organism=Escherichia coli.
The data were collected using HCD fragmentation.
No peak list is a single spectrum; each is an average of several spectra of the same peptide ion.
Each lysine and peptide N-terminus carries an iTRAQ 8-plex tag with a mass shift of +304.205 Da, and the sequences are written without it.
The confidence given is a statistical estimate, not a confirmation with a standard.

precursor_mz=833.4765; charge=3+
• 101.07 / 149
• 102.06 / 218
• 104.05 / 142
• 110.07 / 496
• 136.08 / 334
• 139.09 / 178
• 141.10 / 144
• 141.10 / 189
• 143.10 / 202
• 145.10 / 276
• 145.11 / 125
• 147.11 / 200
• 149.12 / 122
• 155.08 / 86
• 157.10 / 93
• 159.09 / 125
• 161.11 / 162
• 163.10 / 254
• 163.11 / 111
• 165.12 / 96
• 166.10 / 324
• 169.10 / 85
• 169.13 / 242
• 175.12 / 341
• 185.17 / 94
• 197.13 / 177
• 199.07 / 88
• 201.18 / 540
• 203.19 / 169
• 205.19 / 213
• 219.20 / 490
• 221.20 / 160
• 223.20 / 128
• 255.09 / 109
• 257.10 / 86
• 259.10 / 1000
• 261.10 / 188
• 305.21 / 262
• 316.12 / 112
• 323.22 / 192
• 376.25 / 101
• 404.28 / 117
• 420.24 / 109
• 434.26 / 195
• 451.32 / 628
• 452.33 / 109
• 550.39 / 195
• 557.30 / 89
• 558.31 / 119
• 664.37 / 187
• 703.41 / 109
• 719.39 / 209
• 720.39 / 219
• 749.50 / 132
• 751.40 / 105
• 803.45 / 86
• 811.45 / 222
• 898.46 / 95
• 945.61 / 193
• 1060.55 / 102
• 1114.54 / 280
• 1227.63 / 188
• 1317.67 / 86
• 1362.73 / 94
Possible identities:
1. EMVSFSELVLNPVAQVK [99%]
Chemical formula: C99[13C]14H188N26[15N]2O32S; Monoisotopic mass: 2497.4076 Da; Bond coverage: 9 of 16; From protein: Cytochrome bd-I ubiquinol oxidase subunit 1 (cydA, P0ABJ9); Residues whose order the peaks leave open: M2-V3, S6-E7, V9-N11, P12-Q15
Interpreted peaks:
• 101.07 / 149 [Q immonium]
• 102.06 / 218 [E immonium]
• 104.05 / 142 [M immonium]
• 110.07 / 496 [none]
• 136.08 / 334 [none]
• 139.09 / 178 [none]
• 141.10 / 144 [none]
• 141.10 / 189 [none]
• 143.10 / 202 [none]
• 145.10 / 276 [none]
• 145.11 / 125 [none]
• 147.11 / 200 [none]
• 149.12 / 122 [none]
• 155.08 / 86 [none]
• 157.10 / 93 [none]
• 159.09 / 125 [none]
• 161.11 / 162 [none]
• 163.10 / 254 [none]
• 163.11 / 111 [none]
• 165.12 / 96 [none]
• 166.10 / 324 [none]
• 169.10 / 85 [none]
• 169.13 / 242 [none]
• 175.12 / 341 [none]
• 185.17 / 94 [none]
• 197.13 / 177 [none]
• 199.07 / 88 [none]
• 201.18 / 540 [none]
• 203.19 / 169 [none]
• 205.19 / 213 [none]
• 219.20 / 490 [none]
• 221.20 / 160 [none]
• 223.20 / 128 [none]
• 255.09 / 109 [none]
• 257.10 / 86 [none]
• 259.10 / 1000 [none]
• 261.10 / 188 [none]
• 305.21 / 262 [whole tag]
• 316.12 / 112 [none]
• 323.22 / 192 [none]
• 376.25 / 101 [none]
• 404.28 / 117 [none]
• 420.24 / 109 [none]
• 434.26 / 195 [b1]
• 451.32 / 628 [y1]
• 452.33 / 109 [none]
• 550.39 / 195 [y2]
• 557.30 / 89 [none]
• 558.31 / 119 [none]
• 664.37 / 187 [b3]
• 703.41 / 109 [none]
• 719.39 / 209 [none]
• 720.39 / 219 [none]
• 749.50 / 132 [none]
• 751.40 / 105 [b4]
• 803.45 / 86 [none]
• 811.45 / 222 [none]
• 898.46 / 95 [b5]
• 945.61 / 193 [y6]
• 1060.55 / 102 [none]
• 1114.54 / 280 [b7]
• 1227.63 / 188 [b8]
• 1317.67 / 86 [none]
• 1362.73 / 94 [none]